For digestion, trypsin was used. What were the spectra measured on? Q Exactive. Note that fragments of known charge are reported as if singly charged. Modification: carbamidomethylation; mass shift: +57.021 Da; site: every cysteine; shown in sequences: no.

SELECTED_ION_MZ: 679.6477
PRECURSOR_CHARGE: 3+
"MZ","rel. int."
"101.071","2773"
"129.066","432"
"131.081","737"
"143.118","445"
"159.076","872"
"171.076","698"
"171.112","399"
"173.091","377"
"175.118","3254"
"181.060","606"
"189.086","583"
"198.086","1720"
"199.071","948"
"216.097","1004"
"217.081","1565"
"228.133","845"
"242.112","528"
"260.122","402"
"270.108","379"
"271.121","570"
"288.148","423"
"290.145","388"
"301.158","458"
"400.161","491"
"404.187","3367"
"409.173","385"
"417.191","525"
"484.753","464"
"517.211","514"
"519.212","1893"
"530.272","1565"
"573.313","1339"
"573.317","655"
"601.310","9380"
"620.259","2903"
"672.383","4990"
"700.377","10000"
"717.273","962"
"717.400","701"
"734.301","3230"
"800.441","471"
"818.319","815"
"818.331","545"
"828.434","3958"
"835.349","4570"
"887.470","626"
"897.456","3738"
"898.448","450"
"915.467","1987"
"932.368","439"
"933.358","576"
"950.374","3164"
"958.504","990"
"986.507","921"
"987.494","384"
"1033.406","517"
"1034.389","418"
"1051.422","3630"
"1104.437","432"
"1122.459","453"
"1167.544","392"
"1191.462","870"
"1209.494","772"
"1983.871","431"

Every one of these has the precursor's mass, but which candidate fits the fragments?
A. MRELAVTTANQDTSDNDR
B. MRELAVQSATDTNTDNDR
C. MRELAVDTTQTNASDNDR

B fits best. The b and y ion matches total 11 for A, 20 for B and 10 for C.

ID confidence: very strong, 99%
Labelled peaks: 101.07 (immonium Q); 131.08 (SA-CO internal); 143.12 (AV-CO internal); 159.08 (SA internal); 171.11 (AV internal); 173.09 (AT internal); 175.12 (y1); 189.09 (TD-CO internal); 198.09 (QS-H2O internal); 199.07 (TD-H2O internal); 216.10 (QS internal); 217.08 (TD internal); 228.13 (VQ internal); 242.11 (SAT-H2O internal); 260.12 (SAT internal); 271.12 (b2-NH3); 288.15 (b2); 290.15 (y2); 301.16 (b5++); 400.16 (b3-NH3); 404.19 (y3); 409.17 (y7-H2O++); 417.19 (b3); 484.75 (b9-H2O++); 517.21 (y9-H2O++); 519.21 (y4); 530.27 (b4); 573.31 (a5); 601.31 (b5); 620.26 (y5); 672.38 (a6); 700.38 (b6); 717.27 (y6-NH3); 734.30 (y6); 800.44 (a7); 818.32 (y7-NH3); 828.43 (b7); 835.35 (y7); 887.47 (a8); 897.46 (b8-H2O); 898.45 (b8-NH3); 915.47 (b8); 932.37 (y8-H2O); 950.37 (y8); 958.50 (a9); 986.51 (b9); 1033.41 (y9-H2O); 1034.39 (y9-NH3); 1051.42 (y9); 1122.46 (y10); 1209.49 (y11)